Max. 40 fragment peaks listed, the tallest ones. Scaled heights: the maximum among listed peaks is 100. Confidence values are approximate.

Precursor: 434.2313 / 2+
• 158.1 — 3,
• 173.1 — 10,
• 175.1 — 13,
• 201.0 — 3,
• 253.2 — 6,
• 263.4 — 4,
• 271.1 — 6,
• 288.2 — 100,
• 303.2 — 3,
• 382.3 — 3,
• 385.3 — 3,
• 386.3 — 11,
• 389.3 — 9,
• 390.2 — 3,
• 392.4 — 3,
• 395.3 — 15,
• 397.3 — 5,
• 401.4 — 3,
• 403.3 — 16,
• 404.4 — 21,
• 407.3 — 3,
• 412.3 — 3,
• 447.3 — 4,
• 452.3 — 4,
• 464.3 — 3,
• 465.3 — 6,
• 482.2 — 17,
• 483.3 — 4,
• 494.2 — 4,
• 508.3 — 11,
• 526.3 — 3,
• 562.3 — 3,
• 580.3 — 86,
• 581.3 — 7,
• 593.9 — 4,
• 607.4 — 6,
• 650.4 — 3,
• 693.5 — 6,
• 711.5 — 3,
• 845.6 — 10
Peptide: SILEDLR plus a sodium ion in place of a proton (+21.982 Da), site not determined [0.90]
Peak assignments:
y1-NH3+: 158.1
a2+: 173.1
y1+: 175.1
b2+: 201.0
y2-NH3+: 271.1
y2+: 288.2
y3-H2O+: 385.3
y3-NH3+: 386.3
y3+: 403.3
b4-H2O+: 447.3
b4+: 465.3
b5-H2O+: 562.3
b5+: 580.3
b5+ isotope: 581.3
y5-NH3+: 650.4
b6+: 693.5

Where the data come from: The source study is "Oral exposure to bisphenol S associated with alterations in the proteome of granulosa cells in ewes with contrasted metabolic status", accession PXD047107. The origin of the sample is Ovis aries. Sample details: strain: Ile-de-France; material: granulosa cells from preovulatory follicles; fraction: gel band 1. The peptides come from proteins digested with trypsin. Instrument = LTQ Orbitrap Velos. Fragments were measured at unit resolution, so match them within 0.5 m/z.